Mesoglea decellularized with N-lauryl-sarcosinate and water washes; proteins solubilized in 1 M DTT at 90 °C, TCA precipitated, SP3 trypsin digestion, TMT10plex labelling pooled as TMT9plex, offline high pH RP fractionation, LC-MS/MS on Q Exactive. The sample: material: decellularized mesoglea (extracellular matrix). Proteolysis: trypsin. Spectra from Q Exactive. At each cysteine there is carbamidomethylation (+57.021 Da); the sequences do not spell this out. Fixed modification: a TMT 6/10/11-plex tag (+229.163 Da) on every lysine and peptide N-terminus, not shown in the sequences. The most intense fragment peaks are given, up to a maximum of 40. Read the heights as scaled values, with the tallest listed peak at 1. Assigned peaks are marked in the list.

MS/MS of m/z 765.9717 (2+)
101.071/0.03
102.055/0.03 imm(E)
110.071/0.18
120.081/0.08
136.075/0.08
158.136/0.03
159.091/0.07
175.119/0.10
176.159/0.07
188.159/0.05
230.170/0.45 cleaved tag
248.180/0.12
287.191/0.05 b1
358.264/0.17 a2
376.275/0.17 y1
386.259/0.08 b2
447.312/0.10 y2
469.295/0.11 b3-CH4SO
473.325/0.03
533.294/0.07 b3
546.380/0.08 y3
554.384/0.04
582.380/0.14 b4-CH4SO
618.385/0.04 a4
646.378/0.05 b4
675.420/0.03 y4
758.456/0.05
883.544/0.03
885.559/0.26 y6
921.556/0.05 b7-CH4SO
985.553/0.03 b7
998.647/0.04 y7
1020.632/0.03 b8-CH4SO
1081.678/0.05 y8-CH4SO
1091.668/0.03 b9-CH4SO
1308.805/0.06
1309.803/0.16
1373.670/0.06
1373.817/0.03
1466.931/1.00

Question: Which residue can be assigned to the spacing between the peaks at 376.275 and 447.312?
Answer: The gap amounts to 71.037; the matching residue is alanine (A) at residue mass 71.037.

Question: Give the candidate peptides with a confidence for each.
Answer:
1. GVM[Oxidation]LPLEVAK (prob. 99%)

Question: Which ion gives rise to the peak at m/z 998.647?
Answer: Ion y7 is the peak at m/z 998.647: the last 7 residues (LPLEVAK), charge 1+.

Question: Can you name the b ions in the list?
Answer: b1, b2, b3, b4 and b7.